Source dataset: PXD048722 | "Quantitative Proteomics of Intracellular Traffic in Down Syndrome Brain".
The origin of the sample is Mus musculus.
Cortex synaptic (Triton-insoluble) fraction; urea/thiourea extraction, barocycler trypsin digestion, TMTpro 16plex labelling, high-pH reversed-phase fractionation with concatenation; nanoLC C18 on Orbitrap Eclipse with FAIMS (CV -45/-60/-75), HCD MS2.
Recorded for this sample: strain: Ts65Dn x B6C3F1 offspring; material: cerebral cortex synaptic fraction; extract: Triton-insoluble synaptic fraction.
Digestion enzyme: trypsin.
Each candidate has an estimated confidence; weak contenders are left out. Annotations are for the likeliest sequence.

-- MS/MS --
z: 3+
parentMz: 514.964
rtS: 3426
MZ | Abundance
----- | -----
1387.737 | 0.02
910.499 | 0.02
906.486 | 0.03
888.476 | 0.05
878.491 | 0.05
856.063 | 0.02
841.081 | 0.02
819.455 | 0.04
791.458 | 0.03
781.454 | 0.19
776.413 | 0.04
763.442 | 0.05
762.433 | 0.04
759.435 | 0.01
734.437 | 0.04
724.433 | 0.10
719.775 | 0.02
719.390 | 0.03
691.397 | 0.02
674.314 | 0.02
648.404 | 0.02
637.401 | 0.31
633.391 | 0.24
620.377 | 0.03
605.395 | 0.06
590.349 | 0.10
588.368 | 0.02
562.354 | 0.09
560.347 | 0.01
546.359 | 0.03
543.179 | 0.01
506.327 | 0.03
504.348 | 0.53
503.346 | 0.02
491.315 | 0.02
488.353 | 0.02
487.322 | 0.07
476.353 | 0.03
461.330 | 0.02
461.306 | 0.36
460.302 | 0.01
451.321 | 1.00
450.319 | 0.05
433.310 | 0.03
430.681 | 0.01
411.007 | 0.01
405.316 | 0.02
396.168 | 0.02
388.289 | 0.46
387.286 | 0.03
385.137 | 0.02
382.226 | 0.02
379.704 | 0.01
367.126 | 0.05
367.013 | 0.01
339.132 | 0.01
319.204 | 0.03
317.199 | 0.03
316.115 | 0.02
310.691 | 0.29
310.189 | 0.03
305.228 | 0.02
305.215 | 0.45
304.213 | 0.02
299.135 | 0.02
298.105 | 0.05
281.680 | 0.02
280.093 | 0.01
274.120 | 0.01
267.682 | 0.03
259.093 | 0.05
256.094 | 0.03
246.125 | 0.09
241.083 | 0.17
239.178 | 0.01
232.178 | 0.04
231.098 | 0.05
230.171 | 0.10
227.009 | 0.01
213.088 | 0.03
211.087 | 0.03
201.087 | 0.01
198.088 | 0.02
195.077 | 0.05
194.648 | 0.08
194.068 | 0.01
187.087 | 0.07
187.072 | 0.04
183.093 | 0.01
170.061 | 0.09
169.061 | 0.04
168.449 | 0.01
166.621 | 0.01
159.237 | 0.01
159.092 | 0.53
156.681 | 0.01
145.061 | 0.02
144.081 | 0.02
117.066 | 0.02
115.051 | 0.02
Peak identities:
m/z 451.32: y1+
m/z 637.40: y2+
m/z 319.20: y2++
m/z 724.43: y3+
m/z 781.45: y4+
m/z 910.50: y5+
m/z 504.35: b2+
m/z 633.39: b3+
m/z 317.20: b3++
m/z 762.43: b4+
m/z 819.46: b5+
m/z 906.49: b6+
m/z 433.31: y1-H2O+
m/z 620.38: y2-NH3+
m/z 310.69: y2-NH3++
m/z 763.44: y4-H2O+
m/z 382.23: y4-H2O++
m/z 487.32: b2-NH3+
m/z 888.48: b6-H2O+
m/z 476.35: a2+
m/z 605.40: a3+
m/z 734.44: a4+
m/z 791.46: a5+
m/z 878.49: a6+
m/z 117.07: int GS-CO
m/z 145.06: int GS
m/z 169.06: int EG-H2O
m/z 187.07: int EG
m/z 231.10: int EE-CO
m/z 241.08: int EE-H2O
m/z 246.13: int SW-CO
m/z 259.09: int EE
m/z 274.12: int SW
m/z 298.11: int EEG-H2O
m/z 316.12: int EEG
m/z 562.35: int K(+304.21)E
m/z 691.40: int K(+304.21)EE
m/z 159.09: imm(W)
m/z 305.22: whole tag
Interpretation: AK(+304.21)EEGSWK(+304.21)
Assignment confidence: high, 99%
Chemical formula: C57[13C]14H113N13[15N]4O20 | Explained intensity: 67% | Bond coverage: 6 of 7 | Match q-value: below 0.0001 | Source protein: Sodium/potassium-transporting ATPase subunit beta-1 (Atp1b1, P14094) | Location: 6-13 | Measured neutral mass: 1541.870 Da | Residues whose order the peaks leave open: A1-K2